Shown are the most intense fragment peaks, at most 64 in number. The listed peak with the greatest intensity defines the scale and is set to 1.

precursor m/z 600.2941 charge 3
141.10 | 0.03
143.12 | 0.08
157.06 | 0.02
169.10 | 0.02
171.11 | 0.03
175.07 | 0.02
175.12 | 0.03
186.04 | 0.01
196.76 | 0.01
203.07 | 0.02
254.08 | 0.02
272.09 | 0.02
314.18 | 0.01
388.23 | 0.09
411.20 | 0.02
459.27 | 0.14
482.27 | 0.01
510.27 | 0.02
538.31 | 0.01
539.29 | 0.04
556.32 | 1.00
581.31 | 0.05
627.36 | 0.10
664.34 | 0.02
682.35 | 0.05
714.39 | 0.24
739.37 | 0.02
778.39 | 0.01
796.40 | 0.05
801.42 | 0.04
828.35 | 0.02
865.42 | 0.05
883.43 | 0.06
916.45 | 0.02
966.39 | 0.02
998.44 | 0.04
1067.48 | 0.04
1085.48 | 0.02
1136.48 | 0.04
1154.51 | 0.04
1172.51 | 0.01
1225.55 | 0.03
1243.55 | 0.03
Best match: GLTTHATGGSN(+0.98)SSAPAGGVR
Confidence in the match: 99%
Close rivals: none
Modifications: deamidation on N11 | Formula: C72H119N25O29 | Theoretical neutral mass: 1797.8606 Da | Mass error: -0.0 ppm | Protein: EDE1 protein (SMACR_08160, A0A8S8ZCT8) | Location: 491-510 | Observed mass: 1797.860 Da
Explained peaks:
141.10 | 0.03 int AP-CO
143.12 | 0.08 a(2)
157.06 | 0.02 int SS-H2O
169.10 | 0.02 int AP
171.11 | 0.03 b(2)
175.07 | 0.02 int SS
175.12 | 0.03 y(1)
186.04 | 0.01 ?
196.76 | 0.01 ?
203.07 | 0.02 int SN(+0.98)
254.08 | 0.02 ?
272.09 | 0.02 ?
314.18 | 0.01 y(7)++
388.23 | 0.09 y(4)
411.20 | 0.02 int TTHA
459.27 | 0.14 y(5)
482.27 | 0.01 a(5)
510.27 | 0.02 b(5)
538.31 | 0.01 ?
539.29 | 0.04 y(6)-NH3
556.32 | 1.00 y(6)
581.31 | 0.05 b(6)
627.36 | 0.10 y(7)
664.34 | 0.02 b(7)-H2O
682.35 | 0.05 b(7)
714.39 | 0.24 y(8)
739.37 | 0.02 b(8)
778.39 | 0.01 b(9)-H2O
796.40 | 0.05 b(9)
801.42 | 0.04 y(9)
828.35 | 0.02 ?
865.42 | 0.05 b(10)-H2O
883.43 | 0.06 b(10)
916.45 | 0.02 y(10)
966.39 | 0.02 ?
998.44 | 0.04 b(11)
1067.48 | 0.04 b(12)-H2O
1085.48 | 0.02 b(12)
1136.48 | 0.04 ?
1154.51 | 0.04 b(13)-H2O
1172.51 | 0.01 b(13)
1225.55 | 0.03 b(14)-H2O
1243.55 | 0.03 b(14)

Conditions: The sample was obtained from Sordaria macrospora. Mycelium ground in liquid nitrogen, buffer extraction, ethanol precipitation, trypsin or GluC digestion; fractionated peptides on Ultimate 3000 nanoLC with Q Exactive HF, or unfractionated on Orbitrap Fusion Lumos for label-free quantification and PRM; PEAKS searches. Conditions of this sample: strain: R19027 (wild type); genotype: wild type; genome: PRJNA391581; material: mycelium; time: 7 days; medium: BMM liquid medium; method: trypsin digestion, pH 8. Digestion was done with trypsin.